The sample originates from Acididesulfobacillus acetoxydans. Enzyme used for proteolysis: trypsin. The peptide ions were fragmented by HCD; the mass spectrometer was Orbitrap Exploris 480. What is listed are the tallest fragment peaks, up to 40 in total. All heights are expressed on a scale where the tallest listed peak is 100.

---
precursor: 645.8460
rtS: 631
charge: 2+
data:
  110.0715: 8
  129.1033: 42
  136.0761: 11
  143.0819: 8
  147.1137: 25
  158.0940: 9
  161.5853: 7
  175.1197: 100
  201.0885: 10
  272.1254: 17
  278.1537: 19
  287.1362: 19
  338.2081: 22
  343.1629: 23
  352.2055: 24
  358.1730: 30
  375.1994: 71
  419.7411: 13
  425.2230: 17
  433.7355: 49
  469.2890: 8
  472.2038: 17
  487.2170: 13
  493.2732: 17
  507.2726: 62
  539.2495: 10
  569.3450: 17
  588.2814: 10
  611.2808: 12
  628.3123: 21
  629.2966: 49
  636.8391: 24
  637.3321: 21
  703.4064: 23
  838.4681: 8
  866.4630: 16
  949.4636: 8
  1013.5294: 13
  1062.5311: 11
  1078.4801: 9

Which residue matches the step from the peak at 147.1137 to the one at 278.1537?
Measured gap 131.0400 versus residue mass 131.0405: a match to methionine (M).

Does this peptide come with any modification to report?
No.

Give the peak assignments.
110.07 is Imm-H; 129.10 is y1-H2O; 136.08 is Imm-Y; 147.11 is y1; 278.15 is y2; 352.21 is b6^2; 425.22 is y3; 433.74 is b7^2; 469.29 is b4; 507.27 is b8^2; 588.28 is y4; 636.84 is p-H2O^2; 637.33 is p-NH3^2; 703.41 is b6; 838.47 is a7; 866.46 is b7; 1013.53 is b8

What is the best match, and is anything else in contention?
VVRNPHYFMK
Confidence in the match: very strong, 99%

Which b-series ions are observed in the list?
b4, b6, b7 and b8.

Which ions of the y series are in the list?
y1, y2, y3 and y4.